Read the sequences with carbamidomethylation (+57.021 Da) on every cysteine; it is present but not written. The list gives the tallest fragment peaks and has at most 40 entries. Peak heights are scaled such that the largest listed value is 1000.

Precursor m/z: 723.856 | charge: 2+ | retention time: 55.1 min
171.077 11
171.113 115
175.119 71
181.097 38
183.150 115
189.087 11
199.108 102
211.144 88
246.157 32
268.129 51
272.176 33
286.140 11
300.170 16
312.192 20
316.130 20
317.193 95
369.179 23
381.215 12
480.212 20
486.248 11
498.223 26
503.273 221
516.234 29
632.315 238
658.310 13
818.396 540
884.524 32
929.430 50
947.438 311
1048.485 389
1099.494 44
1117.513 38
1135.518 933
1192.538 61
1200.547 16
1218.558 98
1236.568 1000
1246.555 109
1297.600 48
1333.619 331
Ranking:
  LPTSTEWEWAAR: near certain, 99%
Monoisotopic mass: 1445.6939 Da | Share of listed intensity explained: 92% | Source protein: Sulfatase-modifying factor enzyme-like domain-containing protein (TPHV1_80003, A0A0B7H1Y9) | Location: 202-213 | Measured neutral mass: 1445.697 Da | Order not fixed by the main ion series: none
Peak assignments:
m/z 175.119: y1
m/z 246.157: y2
m/z 317.193: y3
m/z 503.273: y4
m/z 632.315: y5
m/z 818.396: y6
m/z 947.438: y7
m/z 1048.485: y8
m/z 1135.518: y9
m/z 1236.568: y10
m/z 1333.619: y11
m/z 211.144: b2
m/z 312.192: b3
m/z 300.170: y3-NH3
m/z 486.248: y4-NH3
m/z 929.430: y7-H2O
m/z 516.234: y8-NH3 2+
m/z 1117.513: y9-H2O
m/z 1218.558: y10-H2O
m/z 658.310: y11-H2O 2+
m/z 381.215: b4-H2O
m/z 183.150: a2
m/z 171.077: int. TS-H2O
m/z 171.113: int. PT-CO
m/z 181.097: int. PT-H2O
m/z 189.087: int. TS
m/z 199.108: int. PT
m/z 268.129: int. PTS-H2O
m/z 286.140: int. PTS
m/z 316.130: int. EW

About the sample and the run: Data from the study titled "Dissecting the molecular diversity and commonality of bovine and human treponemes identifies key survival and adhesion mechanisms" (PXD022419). Cleaved with trypsin. MS instrument: Q Exactive.